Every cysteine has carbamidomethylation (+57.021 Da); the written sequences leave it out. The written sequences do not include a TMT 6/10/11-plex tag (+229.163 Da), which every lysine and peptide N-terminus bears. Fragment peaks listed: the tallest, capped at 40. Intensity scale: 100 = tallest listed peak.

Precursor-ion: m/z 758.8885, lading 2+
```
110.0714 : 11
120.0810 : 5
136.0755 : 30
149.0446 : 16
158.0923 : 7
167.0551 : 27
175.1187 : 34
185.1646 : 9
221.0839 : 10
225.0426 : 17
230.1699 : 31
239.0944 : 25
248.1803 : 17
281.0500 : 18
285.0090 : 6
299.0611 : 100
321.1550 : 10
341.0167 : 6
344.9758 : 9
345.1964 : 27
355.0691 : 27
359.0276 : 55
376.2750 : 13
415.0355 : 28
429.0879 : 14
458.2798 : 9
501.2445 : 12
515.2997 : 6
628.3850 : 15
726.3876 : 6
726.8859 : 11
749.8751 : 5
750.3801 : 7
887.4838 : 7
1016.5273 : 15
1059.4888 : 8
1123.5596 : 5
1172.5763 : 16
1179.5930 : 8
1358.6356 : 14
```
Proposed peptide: DLGLMQEYYR
Match confidence: 0.99
Also possible: none found
PTMs: only the fixed ones | Elemental formula: C65[13C]4H106N15[15N]O20S | Calculated mass: 1515.7595 Da | Intensity explained: 36% | Measured neutral mass: 1515.762 Da
Explained peaks:
```
110.0714 : 11 [n/a]
120.0810 : 5 [n/a]
136.0755 : 30 [imm Y]
149.0446 : 16 [n/a]
158.0923 : 7 [y1-NH3+]
167.0551 : 27 [n/a]
175.1187 : 34 [y1+]
185.1646 : 9 [n/a]
221.0839 : 10 [n/a]
225.0426 : 17 [n/a]
230.1699 : 31 [tag ion]
239.0944 : 25 [n/a]
248.1803 : 17 [n/a]
281.0500 : 18 [n/a]
285.0090 : 6 [n/a]
299.0611 : 100 [n/a]
321.1550 : 10 [y2-NH3+]
341.0167 : 6 [n/a]
344.9758 : 9 [n/a]
345.1964 : 27 [b1+]
355.0691 : 27 [n/a]
359.0276 : 55 [n/a]
376.2750 : 13 [n/a]
415.0355 : 28 [n/a]
429.0879 : 14 [n/a]
458.2798 : 9 [b2+]
501.2445 : 12 [y3+]
515.2997 : 6 [b3+]
628.3850 : 15 [b4+]
726.3876 : 6 [n/a]
726.8859 : 11 [n/a]
749.8751 : 5 [p-H2O++]
750.3801 : 7 [p-H2O++ 13C]
887.4838 : 7 [b6+]
1016.5273 : 15 [b7+]
1059.4888 : 8 [y8+]
1123.5596 : 5 [n/a]
1172.5763 : 16 [y9+]
1179.5930 : 8 [b8+]
1358.6356 : 14 [n/a]
```

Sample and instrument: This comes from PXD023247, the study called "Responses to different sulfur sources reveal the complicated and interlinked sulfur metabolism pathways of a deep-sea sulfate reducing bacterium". The material is from Oceanidesulfovibrio marinus. Experimental condition: run type: fraction series; strain: CS1; material: cells. The protease used was trypsin. Data were collected with HCD fragmentation on Q Exactive Plus.